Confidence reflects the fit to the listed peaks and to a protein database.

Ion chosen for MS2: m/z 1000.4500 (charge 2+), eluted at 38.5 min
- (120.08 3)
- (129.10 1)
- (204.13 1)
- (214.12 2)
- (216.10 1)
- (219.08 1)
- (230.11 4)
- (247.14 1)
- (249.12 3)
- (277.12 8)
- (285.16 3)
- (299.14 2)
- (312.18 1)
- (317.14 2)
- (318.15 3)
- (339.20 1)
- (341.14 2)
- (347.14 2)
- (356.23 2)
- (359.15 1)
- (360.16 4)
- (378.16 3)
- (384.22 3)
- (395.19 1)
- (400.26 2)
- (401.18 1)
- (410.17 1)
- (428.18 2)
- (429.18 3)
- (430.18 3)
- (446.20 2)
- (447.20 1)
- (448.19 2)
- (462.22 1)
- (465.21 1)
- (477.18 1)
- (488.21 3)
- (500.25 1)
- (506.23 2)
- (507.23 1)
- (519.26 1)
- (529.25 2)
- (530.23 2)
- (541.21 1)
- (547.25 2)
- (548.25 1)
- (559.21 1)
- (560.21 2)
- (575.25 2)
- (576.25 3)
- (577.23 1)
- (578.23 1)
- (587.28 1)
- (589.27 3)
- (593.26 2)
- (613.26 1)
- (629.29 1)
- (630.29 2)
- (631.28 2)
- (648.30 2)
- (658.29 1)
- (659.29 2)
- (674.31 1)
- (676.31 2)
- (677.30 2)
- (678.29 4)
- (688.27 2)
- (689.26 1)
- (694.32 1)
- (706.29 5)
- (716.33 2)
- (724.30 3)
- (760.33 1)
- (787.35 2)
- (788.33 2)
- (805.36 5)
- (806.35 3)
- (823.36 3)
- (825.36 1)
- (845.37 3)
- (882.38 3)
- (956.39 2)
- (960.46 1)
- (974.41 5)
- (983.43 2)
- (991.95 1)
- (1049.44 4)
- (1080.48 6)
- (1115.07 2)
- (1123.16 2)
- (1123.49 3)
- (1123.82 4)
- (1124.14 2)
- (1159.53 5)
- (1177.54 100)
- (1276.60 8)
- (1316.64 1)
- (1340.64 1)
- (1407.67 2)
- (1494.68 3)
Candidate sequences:
  FETQSMVPPTGFSEEEGK 0.99
Chemical formula: C87H130N20O32S
Monoisotopic mass: 1998.8881 Da
Share of listed intensity explained: 66%
Bond coverage: 13 of 17
Source protein: Brevican core protein (BCAN, Q96GW7)
Position in protein: 434-451
Taxon: Homo sapiens
Order not fixed by the main ion series: F1-E2, S13-E14, G17-K18
Fragment ions:
  204.13 y2
  462.22 y4
  678.29 y6
  825.36 y7
  882.38 y8
  983.43 y9
  1080.48 y10
  1177.54 y11
  589.27 y11²⁺
  1276.60 y12
  1494.68 y14
  277.12 b2
  378.16 b3
  506.23 b4
  593.26 b5
  724.30 b6
  823.36 b7
  129.10 y1-H2O
  1159.53 y11-H2O
  630.29 y12-NH3²⁺
  360.16 b3-H2O
  488.21 b4-H2O
  575.25 b5-H2O
  706.29 b6-H2O
  805.36 b7-H2O
  249.12 a2
  216.10 internal-QS
  219.08 internal-SM
  230.11 internal-TQ
  299.14 internal-TQS-H2O
  317.14 internal-TQS
  318.15 internal-SMV
  341.14 internal-ETQ-H2O
  347.14 internal-QSM
  359.15 internal-ETQ
  446.20 internal-QSMV
  448.19 internal-TQSM
  500.25 internal-PPTGF
  587.28 internal-PPTGFS
  120.08 imm F

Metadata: The sample material stems from Homo sapiens. The spectra were recorded with HCD fragmentation.